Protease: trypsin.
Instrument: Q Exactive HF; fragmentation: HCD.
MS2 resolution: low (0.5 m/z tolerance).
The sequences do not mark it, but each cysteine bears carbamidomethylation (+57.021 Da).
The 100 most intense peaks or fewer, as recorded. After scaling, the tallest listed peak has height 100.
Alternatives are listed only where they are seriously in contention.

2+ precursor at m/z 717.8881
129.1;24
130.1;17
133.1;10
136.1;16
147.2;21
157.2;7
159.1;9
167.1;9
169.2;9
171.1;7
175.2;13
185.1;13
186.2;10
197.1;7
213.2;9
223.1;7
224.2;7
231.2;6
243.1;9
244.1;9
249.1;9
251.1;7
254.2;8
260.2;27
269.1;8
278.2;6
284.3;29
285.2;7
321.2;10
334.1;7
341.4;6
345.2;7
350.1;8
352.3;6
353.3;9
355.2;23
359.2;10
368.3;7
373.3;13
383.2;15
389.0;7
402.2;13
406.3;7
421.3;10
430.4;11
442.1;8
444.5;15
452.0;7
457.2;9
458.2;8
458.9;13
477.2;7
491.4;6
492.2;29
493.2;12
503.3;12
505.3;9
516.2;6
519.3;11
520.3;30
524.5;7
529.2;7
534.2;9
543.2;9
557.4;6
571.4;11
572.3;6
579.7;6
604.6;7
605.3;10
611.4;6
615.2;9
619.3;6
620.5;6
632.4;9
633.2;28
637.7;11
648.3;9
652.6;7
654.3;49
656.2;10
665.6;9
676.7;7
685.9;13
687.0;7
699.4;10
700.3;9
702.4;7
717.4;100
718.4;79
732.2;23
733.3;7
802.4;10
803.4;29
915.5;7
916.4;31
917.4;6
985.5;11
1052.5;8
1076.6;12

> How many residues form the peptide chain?
Length: 13 residues.

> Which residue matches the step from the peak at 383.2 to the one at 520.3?
Difference 137.1, in line with histidine (H) (residue mass 137.1).

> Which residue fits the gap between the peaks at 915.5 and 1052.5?
Gap: 137.0 | Match: histidine (H) | Residue mass: 137.1

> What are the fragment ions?
129.1 (y1-H2O), 147.2 (y1), 171.1 (b2-H2O), 243.1 (y2-NH3), 260.2 (y2), 352.3 (y6++), 355.2 (a4), 359.2 (y3), 383.2 (b4), 402.2 (b8++ or y7++), 519.3 (y4), 520.3 (b5), 632.4 (y5), 633.2 (b6), 732.2 (b7), 733.3 (b7 13C), 802.4 (y7), 803.4 (b8), 915.5 (y8), 916.4 (b9), 917.4 (b9 13C), 1052.5 (y9), 1076.6 (b10)

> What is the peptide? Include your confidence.
MGGHHIVALCVLK
Estimated probability: 99%
Alternatives: -

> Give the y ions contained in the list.
y1, y2, y3, y4, y5, y6, y7, y8 and y9.

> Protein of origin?
Hypoxanthine-guanine phosphoribosyltransferase (HPRT1, P00492), residues 57 to 69.

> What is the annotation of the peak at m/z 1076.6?
m/z 1076.6 is due to b10, that is, the first 10 residues (MGGHHIVALC), charge 1+.

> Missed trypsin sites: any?
None present.